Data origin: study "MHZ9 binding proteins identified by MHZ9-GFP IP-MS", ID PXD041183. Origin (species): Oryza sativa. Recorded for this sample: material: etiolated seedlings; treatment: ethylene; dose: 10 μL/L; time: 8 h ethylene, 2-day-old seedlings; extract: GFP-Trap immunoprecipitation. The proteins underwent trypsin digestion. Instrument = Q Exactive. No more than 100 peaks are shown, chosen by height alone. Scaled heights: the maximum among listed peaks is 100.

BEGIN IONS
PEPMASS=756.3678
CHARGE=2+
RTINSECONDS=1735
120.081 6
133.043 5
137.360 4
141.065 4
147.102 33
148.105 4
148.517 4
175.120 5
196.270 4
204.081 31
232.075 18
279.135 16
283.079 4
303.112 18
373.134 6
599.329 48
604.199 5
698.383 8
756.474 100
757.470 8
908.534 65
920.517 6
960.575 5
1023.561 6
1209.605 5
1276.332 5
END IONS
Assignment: C[+57.0215]AAGEDPIVPNNVR (99%)
Chemical formula: C62H102N20O22S; Calculated monoisotopic mass: 1510.7198 Da; Intensity explained: 49%; Bonds covered: 6 of 13; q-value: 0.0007; Observed mass: 1510.721 Da; Residues whose order the peaks leave open: C1-A2, G4-E5, P7-V9, P10-V13
Identified fragments: 908.534: y8 | 599.329: y5 | 204.081: a2 | 303.112: b3 | 232.075: b2 | 373.134: internal-AGED | 1023.561: y9 | 175.120: y1 | 604.199: b6 | 133.043: a1